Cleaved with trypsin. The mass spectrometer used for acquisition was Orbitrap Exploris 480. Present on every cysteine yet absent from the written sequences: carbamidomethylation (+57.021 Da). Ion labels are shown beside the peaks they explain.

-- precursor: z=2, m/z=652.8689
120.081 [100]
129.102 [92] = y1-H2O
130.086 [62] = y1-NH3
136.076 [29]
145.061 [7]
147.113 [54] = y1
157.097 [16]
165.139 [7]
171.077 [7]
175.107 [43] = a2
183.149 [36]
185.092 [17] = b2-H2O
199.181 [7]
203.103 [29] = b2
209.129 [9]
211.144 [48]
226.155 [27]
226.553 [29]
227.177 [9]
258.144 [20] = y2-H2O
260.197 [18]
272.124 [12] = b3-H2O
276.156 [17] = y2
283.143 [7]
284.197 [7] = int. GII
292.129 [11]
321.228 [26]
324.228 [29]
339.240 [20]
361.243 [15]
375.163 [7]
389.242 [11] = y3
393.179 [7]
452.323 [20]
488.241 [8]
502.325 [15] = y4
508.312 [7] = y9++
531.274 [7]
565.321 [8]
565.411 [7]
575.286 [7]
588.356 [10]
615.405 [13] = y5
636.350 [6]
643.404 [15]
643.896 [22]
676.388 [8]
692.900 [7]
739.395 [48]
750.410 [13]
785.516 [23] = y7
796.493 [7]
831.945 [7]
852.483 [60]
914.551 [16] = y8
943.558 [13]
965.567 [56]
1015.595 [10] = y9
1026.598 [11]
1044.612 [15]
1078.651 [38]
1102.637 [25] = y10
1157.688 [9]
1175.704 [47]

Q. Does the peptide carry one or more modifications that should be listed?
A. None.

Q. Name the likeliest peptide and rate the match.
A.
* TTSTEGIILIEK, 99%

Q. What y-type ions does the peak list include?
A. y1, y2, y3, y4, y5, y7, y8, y9 and y10.

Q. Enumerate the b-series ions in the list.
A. b2.